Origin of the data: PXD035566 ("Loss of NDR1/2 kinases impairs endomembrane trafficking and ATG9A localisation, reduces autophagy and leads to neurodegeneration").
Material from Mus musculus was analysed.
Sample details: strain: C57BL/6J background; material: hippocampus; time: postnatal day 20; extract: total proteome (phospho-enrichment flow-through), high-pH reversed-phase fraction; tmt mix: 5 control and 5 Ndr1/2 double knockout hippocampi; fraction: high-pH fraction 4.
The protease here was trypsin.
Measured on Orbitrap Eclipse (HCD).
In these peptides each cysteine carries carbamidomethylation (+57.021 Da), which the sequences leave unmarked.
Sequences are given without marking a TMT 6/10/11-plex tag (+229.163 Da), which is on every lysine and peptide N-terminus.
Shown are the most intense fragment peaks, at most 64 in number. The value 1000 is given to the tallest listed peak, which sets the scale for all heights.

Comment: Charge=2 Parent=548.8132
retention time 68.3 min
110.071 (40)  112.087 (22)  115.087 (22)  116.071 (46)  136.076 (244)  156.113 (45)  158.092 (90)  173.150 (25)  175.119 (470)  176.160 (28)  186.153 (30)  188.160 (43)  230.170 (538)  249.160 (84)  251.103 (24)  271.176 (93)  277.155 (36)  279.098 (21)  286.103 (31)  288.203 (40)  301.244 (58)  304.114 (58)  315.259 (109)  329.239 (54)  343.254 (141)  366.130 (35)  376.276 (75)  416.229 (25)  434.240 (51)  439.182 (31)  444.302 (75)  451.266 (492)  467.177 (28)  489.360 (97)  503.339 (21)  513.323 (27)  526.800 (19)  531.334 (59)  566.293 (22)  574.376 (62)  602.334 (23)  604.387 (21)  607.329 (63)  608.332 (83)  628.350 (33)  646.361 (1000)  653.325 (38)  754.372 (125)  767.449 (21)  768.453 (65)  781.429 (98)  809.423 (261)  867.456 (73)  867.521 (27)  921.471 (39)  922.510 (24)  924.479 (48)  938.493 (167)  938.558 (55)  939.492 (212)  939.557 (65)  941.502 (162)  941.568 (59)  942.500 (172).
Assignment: LTSDYLR, very strong
Precursor mass error: -0.8 ppm; Intensity explained: 68%; Cleavages seen: 6 of 6; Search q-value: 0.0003
Fragment assignments: y1 at 175.119; y2 at 288.203; y3 at 451.266; y4 at 566.293; y5 at 653.325; y6 at 754.372; b1 at 343.254; b2 at 444.302; b3 at 531.334; b4 at 646.361; b5 at 809.423; b6 at 922.510; y1-NH3 at 158.092; y2-NH3 at 271.176; y3-NH3 at 434.240; b3-H2O at 513.323; b4-H2O at 628.350; a1 at 315.259; a3 at 503.339; a5 at 781.429; internal YL-CO at 249.160; internal DY-CO at 251.103; internal YL at 277.155; internal DY at 279.098; internal TSD-H2O at 286.103; internal TSD at 304.114; internal SDY at 366.130; internal TSDY at 467.177; immonium R-NH3 at 112.087; immonium Y at 136.076; tag ion at 230.170